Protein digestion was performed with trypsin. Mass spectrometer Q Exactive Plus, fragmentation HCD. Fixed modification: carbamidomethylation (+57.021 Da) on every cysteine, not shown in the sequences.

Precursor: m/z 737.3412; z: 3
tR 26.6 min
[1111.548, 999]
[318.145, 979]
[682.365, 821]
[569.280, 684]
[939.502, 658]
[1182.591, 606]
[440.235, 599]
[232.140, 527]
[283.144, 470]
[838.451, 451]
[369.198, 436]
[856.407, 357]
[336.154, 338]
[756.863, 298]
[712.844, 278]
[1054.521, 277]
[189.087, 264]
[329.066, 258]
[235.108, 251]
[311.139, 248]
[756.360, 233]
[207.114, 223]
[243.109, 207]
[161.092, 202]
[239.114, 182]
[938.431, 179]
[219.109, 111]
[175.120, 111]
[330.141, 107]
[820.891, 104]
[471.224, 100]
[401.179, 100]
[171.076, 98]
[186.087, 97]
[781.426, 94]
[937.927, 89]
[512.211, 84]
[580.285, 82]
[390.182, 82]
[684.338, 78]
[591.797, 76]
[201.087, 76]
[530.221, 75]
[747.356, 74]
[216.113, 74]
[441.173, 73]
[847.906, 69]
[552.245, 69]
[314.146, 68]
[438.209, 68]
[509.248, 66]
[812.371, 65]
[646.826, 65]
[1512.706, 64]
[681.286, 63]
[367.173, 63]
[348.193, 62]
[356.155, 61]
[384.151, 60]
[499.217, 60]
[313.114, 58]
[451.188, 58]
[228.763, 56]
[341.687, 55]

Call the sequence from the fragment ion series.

The precursor is at m/z 737.3412, its charge is 3+, and its neutral mass is 2209.002 Da.

y series | from C-terminus | start H2O + H+ (19.018):
y1 175.120: +156.102 = R
y2 232.140: +57.020 = G
y3 369.198: +137.058 = H
y4 440.235: +71.037 = A
y5 569.280: +129.045 = E
y6 682.365: +113.085 = L/I
y7 781.426: +99.061 = V
y8 838.451: +57.025 = G
y9 939.502: +101.051 = T
y10 1054.521: +115.019 = D
y11 1111.548: +57.027 = G
y12 1182.591: +71.043 = A
What is left from the last y ion to MH+: 1027.42 = an unread stretch

We read the b series from the N-terminus, starting from a proton (1.007):
b2 189.087: +188.080 = a gap that fits G + M, or S + T (order open)
b3 336.154: +147.067 = F
b4 499.217: +163.063 = Y

Between the cleavages of b 499.217 and y 1182.591, by the precursor mass: 529.21 = an unread stretch

Result: [gap 188.080]FY[gap 529.21]AGDTGVLEAHGR, incomplete where a mass is shown. Any L could be I.

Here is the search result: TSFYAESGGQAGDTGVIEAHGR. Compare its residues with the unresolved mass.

Gap 188.080 -> TS (188.080)
Gap 529.21 -> AESGGQ (529.213)
Its calculated mass is 2209.004 Da, and the precursor gives 2209.002.

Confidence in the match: 0.99
Assignments: y11 at 1111.548 | b3-18 at 318.145 | y6 at 682.365 | y5 at 569.280 | y9 at 939.502 | y12 at 1182.591 | y4 at 440.235 | y2 at 232.140 | internal-FY-28 at 283.144 | y8 at 838.451 | y3 at 369.198 | y18^2 at 856.407 | b3 at 336.154 | y16^2+i at 756.863 | y15^2 at 712.844 | y10 at 1054.521 | b2 at 189.087 | internal-SF at 235.108 | internal-FY at 311.139 | y16^2 at 756.360 | internal-SF-28 at 207.114 | internal-GGQ at 243.109 | a2 at 161.092 | y19^2+i at 938.431 | y1 at 175.120 | internal-SGGQ at 330.141 | y17^2 at 820.891 | a4 at 471.224 | b2-18 at 171.076 | internal-GQ at 186.087 | y7 at 781.426 | y19^2 at 937.927 | y14^2 at 684.338 | y12^2 at 591.797 | internal-AE at 201.087 | y16-18^2 at 747.356 | y18-17^2 at 847.906 | b5-18 at 552.245 | internal-GGQA at 314.146 | y17-17^2 at 812.371 | y13-18^2 at 646.826 | b6-18 at 681.286 | b4 at 499.217 | y6^2 at 341.687